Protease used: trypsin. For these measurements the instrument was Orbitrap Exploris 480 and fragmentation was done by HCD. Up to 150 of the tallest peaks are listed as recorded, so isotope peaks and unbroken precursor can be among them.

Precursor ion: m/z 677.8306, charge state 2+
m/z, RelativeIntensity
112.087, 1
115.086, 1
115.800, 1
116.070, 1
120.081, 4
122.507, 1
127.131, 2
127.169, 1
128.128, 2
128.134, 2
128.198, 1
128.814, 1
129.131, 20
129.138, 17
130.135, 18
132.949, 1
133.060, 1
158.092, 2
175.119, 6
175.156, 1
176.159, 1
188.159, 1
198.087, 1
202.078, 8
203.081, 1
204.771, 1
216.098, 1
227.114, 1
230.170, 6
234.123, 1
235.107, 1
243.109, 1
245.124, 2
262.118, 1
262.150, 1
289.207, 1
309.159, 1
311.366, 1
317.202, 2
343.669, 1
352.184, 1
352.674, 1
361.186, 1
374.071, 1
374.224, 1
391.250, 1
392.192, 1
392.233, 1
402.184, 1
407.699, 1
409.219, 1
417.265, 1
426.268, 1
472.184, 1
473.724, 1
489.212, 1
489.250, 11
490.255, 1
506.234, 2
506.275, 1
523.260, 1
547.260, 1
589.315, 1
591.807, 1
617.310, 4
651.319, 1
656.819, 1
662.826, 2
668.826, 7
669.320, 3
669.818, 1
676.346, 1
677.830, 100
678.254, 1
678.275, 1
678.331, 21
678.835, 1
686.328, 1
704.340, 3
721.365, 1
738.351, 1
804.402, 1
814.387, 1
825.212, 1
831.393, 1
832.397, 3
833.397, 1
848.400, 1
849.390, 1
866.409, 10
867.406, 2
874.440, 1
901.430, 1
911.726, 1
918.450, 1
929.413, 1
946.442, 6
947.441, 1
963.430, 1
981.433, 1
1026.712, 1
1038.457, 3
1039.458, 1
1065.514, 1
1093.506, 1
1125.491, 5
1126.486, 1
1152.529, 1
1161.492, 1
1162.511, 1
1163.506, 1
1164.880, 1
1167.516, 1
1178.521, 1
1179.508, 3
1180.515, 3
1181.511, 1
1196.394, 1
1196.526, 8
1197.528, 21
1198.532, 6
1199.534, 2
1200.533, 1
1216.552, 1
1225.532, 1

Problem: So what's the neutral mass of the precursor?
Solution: 1353.647 Da = 2 × (m/z − 1.00728).

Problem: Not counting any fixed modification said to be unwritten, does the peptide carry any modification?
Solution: Yes, it carries a TMT 6/10/11-plex tag on the N-terminus.

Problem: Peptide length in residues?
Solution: Residue count: 10.

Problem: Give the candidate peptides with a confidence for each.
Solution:
1. (+229.16)-SGDQSQNFSR, probability 99%

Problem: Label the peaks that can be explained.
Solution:
| m/z | ion |
|---|---|
| 677.830 | prec++ |
| 678.331 | prec++ isotope |
| 129.131 | reporter |
| 130.135 | reporter |
| 129.138 | reporter |
| 489.250 | b3 |
| 866.409 | y7 |
| 668.826 | prec-H2O++ |
| 230.170 | whole tag |
| 946.442 | b7 |
| 175.119 | y1 |
| 120.081 | imm(F) |
| 617.310 | b4 |
| 832.397 | b6 |
| 704.340 | b5 |
| 1038.457 | y9 |
| 245.124 | y2-NH3 |
| 317.202 | b1 |
| 158.092 | y1-NH3 |
| 127.131 | reporter |
| 506.234 | y4-NH3 |
| 867.406 | y7 isotope |
| 128.134 | reporter |
| 128.128 | reporter |
| 738.351 | y6 |
| 678.835 | prec++ 2nd isotope |
| 1093.506 | b8 |
| 1065.514 | a8 |
| 849.390 | y7-NH3 |
| 947.441 | b7 isotope |
| 523.260 | y4 |
| 804.402 | a6 |
| 848.400 | y7-H2O |
| 112.087 | imm(R-NH3) |
| 392.192 | y3-NH3 |
| 676.346 | a5 |
| 589.315 | a4 |
| 289.207 | a1 |
| 262.150 | y2 |
| 981.433 | y8 |
| 234.123 | internal NF-CO |
| 243.109 | internal QN |
| 929.413 | b7-NH3 |
| 409.219 | y3 |
| 651.319 | y5 |
| 814.387 | b6-H2O |
| 1039.458 | y9 isotope |
| 918.450 | a7 |
| 262.118 | internal NF |
| 686.328 | b5-H2O |
| 374.224 | b2 |
| 216.098 | internal QS |
| 963.430 | y8-H2O |
| 490.255 | b3 isotope |
| 235.107 | internal FS |
| 833.397 | b6 isotope |
| 198.087 | internal QS-H2O |

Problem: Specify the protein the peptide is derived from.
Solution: Efflux RND transporter permease subunit (EG352_15450, A0A4U8VSE3, Chryseobacterium indologenes), residues 754 to 763; it is shared, with other genes numbering 1.